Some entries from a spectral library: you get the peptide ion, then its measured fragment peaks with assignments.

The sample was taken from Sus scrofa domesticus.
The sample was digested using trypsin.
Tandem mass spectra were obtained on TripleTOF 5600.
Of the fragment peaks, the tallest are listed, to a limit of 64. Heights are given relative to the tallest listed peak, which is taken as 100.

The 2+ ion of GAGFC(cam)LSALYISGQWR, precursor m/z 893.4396
120.080 (rel. 7) immonium F, 133.043 (rel. 2) immonium C(cam), 175.122 (rel. 2) y1,
177.101 (rel. 2), 186.087 (rel. 4) b3, 246.126 (rel. 7) internal C(cam)L-CO,
254.151 (rel. 2) internal LSA-H2O, 272.161 (rel. 3) internal LSA, 274.120 (rel. 5) internal C(cam)L,
277.156 (rel. 2) internal LY, 305.163 (rel. 10) a4, 308.108 (rel. 3) internal FC(cam),
327.144 (rel. 2), 333.155 (rel. 5) b4, 344.175 (rel. 3) y2-NH3,
346.116 (rel. 3), 351.166 (rel. 2), 361.150 (rel. 3),
361.201 (rel. 5) y2, 365.130 (rel. 6) internal GFC(cam), 368.188 (rel. 2),
373.225 (rel. 2), 374.179 (rel. 2), 391.147 (rel. 4),
401.220 (rel. 3), 402.184 (rel. 3), 414.180 (rel. 2),
432.192 (rel. 2) internal C(cam)LSA, 446.232 (rel. 2), 448.164 (rel. 2),
456.186 (rel. 2), 459.198 (rel. 2) internal SGQW, 465.191 (rel. 6) a5,
470.247 (rel. 2), 489.268 (rel. 3), 493.185 (rel. 4) b5,
504.234 (rel. 3), 546.277 (rel. 14) y4, 561.250 (rel. 2),
578.277 (rel. 7) a6, 588.261 (rel. 3) b6-H2O, 606.271 (rel. 5) b6,
616.284 (rel. 3) y5-NH3, 633.312 (rel. 34) y5, 636.281 (rel. 2),
675.291 (rel. 2) b7-H2O, 693.307 (rel. 3) b7, 729.371 (rel. 2) y6-NH3,
746.396 (rel. 29) y6, 764.335 (rel. 3) b8, 849.440 (rel. 2),
859.408 (rel. 3) b9-H2O, 877.423 (rel. 6) b9, 884.434 (rel. 2) p-H2O²⁺,
909.461 (rel. 62) y7, 1022.542 (rel. 52) y8, 1040.486 (rel. 4) b10,
1093.582 (rel. 47) y9, 1162.604 (rel. 3) y10-H2O, 1180.611 (rel. 100) y10,
1275.688 (rel. 3) y11-H2O, 1293.697 (rel. 45) y11, 1453.726 (rel. 37) y12,
1785.893 (rel. 10)
Confidence in the match: 99%

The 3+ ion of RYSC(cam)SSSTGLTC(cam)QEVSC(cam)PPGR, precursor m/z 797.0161
126.053 (rel. 6), 136.076 (rel. 6) immonium Y, 138.048 (rel. 6),
186.077 (rel. 8), 204.088 (rel. 6), 213.093 (rel. 6),
230.109 (rel. 6), 240.085 (rel. 6), 241.081 (rel. 11),
258.110 (rel. 12) internal QE, 289.102 (rel. 8), 329.193 (rel. 15) y3,
363.164 (rel. 6), 401.113 (rel. 9), 407.214 (rel. 8),
409.224 (rel. 18) y4-NH3, 418.138 (rel. 12) internal C(cam)QE, 426.246 (rel. 100) y4,
500.178 (rel. 6), 516.762 (rel. 6), 519.209 (rel. 8),
532.739 (rel. 6), 581.232 (rel. 6), 586.289 (rel. 22),
587.210 (rel. 6), 592.206 (rel. 6), 654.273 (rel. 21) b5,
673.315 (rel. 93) y6, 674.303 (rel. 24), 731.331 (rel. 8),
772.375 (rel. 83) y7, 791.026 (rel. 12) p-H2O³⁺, 800.330 (rel. 14) b14-H2O²⁺,
809.350 (rel. 18) b14²⁺, 828.329 (rel. 24) b7, 883.364 (rel. 10),
901.416 (rel. 47) y8, 929.379 (rel. 26) b8, 959.419 (rel. 8),
986.400 (rel. 49) b9, 1012.442 (rel. 9) y9-NH3, 1029.487 (rel. 31) y9,
1071.491 (rel. 21) a10, 1099.473 (rel. 75) b10, 1100.494 (rel. 11),
1156.505 (rel. 15), 1172.533 (rel. 24) a11, 1182.492 (rel. 8),
1189.538 (rel. 30), 1200.535 (rel. 48) b11, 1201.504 (rel. 8),
1201.585 (rel. 11), 1242.568 (rel. 6), 1269.541 (rel. 7),
1273.543 (rel. 6) y11-NH3, 1290.575 (rel. 30) y11, 1332.605 (rel. 6),
1360.569 (rel. 23) b12, 1361.553 (rel. 6), 1460.668 (rel. 8) y13,
1461.637 (rel. 8), 1488.604 (rel. 6) b13, 1489.636 (rel. 6),
1491.587 (rel. 3)
Confidence in the match: 99%